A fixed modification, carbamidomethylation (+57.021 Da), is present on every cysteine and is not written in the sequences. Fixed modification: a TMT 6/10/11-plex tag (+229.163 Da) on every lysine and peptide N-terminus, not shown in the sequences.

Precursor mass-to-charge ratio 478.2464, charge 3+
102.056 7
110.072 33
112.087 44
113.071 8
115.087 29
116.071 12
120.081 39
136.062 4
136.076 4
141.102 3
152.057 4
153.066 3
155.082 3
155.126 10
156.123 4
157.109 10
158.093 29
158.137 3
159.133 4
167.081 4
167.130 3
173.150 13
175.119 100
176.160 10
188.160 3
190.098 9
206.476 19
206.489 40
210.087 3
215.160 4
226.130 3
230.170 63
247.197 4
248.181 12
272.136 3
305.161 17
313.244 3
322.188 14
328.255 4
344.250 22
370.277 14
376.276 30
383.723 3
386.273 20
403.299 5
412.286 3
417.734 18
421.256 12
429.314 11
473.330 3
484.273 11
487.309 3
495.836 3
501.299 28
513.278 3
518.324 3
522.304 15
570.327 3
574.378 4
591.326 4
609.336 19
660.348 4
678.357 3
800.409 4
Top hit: RDSRS[Phospho]TVFR
Estimated confidence: 0.60
Competing matches: RDS[Phospho]RSTVFR (prob. 0.30); RDSRST[Phospho]VFR (prob. 0.05)
Same sequence; the site is what is uncertain.
Precursor neutral mass: 1431.717 Da
Assigned peaks (best match): y1 at 175.119 | y2 at 322.188 | y3 at 421.256 | y4 at 522.304 | b1 at 386.273 | b2 at 501.299 | y1-H2O at 157.109 | y1-NH3 at 158.093 | y2-NH3 at 305.161 | y5-H3PO4 at 591.326 | y7-H3PO4^2 at 417.734 | b2-NH3 at 484.273 | R-NH3 immonium at 112.087 | F immonium at 120.081 | intact tag at 230.170

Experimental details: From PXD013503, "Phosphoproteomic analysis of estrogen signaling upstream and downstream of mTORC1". Origin (species): Homo sapiens. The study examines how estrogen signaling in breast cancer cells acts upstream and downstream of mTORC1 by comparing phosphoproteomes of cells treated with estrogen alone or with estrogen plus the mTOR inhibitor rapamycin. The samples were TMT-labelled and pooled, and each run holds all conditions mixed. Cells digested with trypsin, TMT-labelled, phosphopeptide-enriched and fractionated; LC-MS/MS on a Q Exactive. Acquired on Q Exactive.